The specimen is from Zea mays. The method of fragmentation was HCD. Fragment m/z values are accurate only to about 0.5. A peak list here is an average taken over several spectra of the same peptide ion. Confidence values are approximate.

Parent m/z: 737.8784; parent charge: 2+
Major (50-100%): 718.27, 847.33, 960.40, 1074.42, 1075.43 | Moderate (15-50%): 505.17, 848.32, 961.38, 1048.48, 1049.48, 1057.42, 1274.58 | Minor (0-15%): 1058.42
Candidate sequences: {"LSSINLENVESNR": 0.99}
Backbone bonds with an ion: 6 of 12 | Order not fixed by the main ion series: L1-S2, S3-I4, N8-V9, E10-R13
Fragment annotation: 505.17 y4, 718.27 y6, 847.33 y7, 960.40 y8, 1074.42 y9, 1274.58 y11, 1057.42 y9-NH3, 848.32 y7 isotope, 961.38 y8 isotope, 1058.42 y9-NH3 isotope, 1075.43 y9 isotope